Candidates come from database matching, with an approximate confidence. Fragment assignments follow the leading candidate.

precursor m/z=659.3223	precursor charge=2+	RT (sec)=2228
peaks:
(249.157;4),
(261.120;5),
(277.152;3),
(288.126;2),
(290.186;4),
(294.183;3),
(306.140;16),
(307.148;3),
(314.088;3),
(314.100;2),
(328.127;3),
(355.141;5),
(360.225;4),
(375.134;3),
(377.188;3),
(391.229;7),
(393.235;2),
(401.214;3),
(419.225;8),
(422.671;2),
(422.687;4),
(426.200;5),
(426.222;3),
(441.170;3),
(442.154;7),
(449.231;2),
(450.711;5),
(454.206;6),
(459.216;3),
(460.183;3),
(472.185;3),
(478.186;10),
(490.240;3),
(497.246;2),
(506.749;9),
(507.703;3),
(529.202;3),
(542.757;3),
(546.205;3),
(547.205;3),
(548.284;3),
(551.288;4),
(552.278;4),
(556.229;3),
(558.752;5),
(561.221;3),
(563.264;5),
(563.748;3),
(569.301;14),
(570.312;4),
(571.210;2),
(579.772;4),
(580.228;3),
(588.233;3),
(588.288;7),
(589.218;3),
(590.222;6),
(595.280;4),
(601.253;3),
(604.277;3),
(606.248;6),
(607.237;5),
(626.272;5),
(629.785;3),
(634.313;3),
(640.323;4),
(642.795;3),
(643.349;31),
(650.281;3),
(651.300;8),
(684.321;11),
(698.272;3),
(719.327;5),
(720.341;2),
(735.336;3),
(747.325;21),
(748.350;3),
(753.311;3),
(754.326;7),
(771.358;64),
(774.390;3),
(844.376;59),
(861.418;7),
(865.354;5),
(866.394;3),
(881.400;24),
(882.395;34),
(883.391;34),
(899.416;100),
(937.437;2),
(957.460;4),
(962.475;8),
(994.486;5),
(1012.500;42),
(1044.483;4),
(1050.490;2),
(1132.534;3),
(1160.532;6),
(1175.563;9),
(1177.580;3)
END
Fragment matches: 294.183 y2 +FK; 569.301 y4 +QF; 684.321 y5 +D; 771.358 y6 +S; 899.416 y7 +Q; 1012.500 y8 +I; 506.749 y8++; 1175.563 y9 +Y; 588.288 y9++; 306.140 b3 +AAY; 419.225 b4 +I; 634.313 b6 +QS; 277.152 y2-NH3; 552.278 y4-NH3; 754.326 y6-NH3; 881.400 y7-H2O; 882.395 y7-NH3; 994.486 y8-H2O; 579.772 y9-NH3++; 401.214 b4-H2O; 391.229 a4; 478.186 internal SDQF; 883.391 y7-NH3 13C
Call: AAYIQSDQFFK
Probability: 0.99
Lower-ranked matches: none in contention
Chemical formula: C62H88N14O18; Bonds covered: 7 of 10; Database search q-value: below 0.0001; Observed mass: 1316.630 Da; Order taken from the database: Q8-F9, F10-K11

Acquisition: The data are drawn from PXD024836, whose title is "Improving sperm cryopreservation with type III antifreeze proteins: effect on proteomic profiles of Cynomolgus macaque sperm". Experimental condition: organism: Macaca fascicularis; material: sperm. Proteins were proteolysed with trypsin. Measured on timsTOF Pro.